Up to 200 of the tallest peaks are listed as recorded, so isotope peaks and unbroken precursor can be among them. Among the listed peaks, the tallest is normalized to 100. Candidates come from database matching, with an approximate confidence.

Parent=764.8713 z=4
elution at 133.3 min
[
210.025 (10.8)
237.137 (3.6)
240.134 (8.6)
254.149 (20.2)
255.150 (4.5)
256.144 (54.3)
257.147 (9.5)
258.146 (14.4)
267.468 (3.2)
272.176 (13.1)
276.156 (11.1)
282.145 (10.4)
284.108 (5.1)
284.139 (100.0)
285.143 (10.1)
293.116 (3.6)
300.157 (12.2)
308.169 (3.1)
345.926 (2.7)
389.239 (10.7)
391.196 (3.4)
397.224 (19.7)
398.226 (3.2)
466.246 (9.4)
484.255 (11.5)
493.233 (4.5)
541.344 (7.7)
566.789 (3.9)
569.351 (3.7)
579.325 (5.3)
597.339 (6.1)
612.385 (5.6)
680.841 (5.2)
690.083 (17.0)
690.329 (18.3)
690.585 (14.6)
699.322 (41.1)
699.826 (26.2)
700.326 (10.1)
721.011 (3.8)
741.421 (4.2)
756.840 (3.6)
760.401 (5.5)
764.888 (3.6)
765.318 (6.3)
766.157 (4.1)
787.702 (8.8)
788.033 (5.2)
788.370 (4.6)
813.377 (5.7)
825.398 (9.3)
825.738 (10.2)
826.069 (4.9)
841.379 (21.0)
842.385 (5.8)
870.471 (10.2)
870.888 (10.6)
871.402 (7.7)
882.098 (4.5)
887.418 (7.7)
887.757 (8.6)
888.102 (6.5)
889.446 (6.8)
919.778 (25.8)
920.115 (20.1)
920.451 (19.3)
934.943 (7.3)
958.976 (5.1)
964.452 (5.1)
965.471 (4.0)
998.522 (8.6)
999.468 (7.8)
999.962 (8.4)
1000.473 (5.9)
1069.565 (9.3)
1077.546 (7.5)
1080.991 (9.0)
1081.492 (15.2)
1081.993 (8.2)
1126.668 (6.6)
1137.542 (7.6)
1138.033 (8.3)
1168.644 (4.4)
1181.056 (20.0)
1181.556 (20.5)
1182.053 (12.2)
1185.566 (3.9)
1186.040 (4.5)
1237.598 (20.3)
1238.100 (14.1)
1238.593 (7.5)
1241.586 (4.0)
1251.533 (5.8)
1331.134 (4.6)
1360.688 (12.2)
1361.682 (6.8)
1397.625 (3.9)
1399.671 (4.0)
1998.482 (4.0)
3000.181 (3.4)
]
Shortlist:
#1 EAVPWISLYEKDLDARDVDYC[Carbamidomethyl]ELEK	almost certain
Modified residues: carbamidomethylation on C21
Formula: C136H206N32O46S
Calculated monoisotopic mass: 3055.4485 Da
Precursor error: +2.5 ppm
Share of listed intensity explained: 54%
Cleavages seen: 15 of 24
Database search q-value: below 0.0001
From protein: Uncharacterized protein (LtaPh_3032500, A0A640KPI4)
Protein's organism: Leishmania tarentolae
Order not shown by the fragments: E1-V3, A15-D19, Y20-E22, E24-K25
What each peak is:
ion	m/z
y11++	699.322
y11++ iso1	699.826
y22+++	919.778
y6+	841.379
y19++ iso1	1181.556
y20++	1237.598
y22+++ iso1	920.115
y19++	1181.056
PWI internal	397.224
y22+++ iso2	920.451
y11-H2O++	690.329
y22++++	690.083
y17++ iso1	1081.492
y2-H2O+	258.146
y20++ iso1	1238.100
y19++ iso2	1182.053
b3+	300.157
PWIS internal	484.255
y2+	276.156
y3+	389.239
y14++	870.888
b3-H2O+	282.145
y20+++ iso1	825.738
y11++ iso2	700.326
y20+++	825.398
y17++	1080.991
y19+++	787.702
y21+++ iso1	887.757
y16++ iso1	999.962
y17++ iso2	1081.993
y16++	999.468
y21+++	887.418
y18++	1137.542
y20++ iso2	1238.593
y15++	934.943
PWISL internal	597.339
y6+ iso1	842.385
y13++	813.377
PWISLY internal	760.401
y19+++ iso1	788.033
y20+++ iso2	826.069
y19+++ iso2	788.370
SLYE internal	493.233
y11+	1397.625
y17+++	721.011
y12++	756.840
PWI internal iso1	398.226

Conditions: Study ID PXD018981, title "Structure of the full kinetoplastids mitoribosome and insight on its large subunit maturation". Species in the dataset: Leishmania tarentolae and Trypanosoma cruzi cruzi. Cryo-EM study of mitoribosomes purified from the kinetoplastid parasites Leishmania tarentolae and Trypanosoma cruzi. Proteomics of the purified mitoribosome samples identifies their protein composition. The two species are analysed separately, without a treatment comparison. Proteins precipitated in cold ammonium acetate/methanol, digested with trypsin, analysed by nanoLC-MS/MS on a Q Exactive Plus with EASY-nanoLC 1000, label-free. Cleaved with trypsin. The technique used to fragment the peptides was HCD.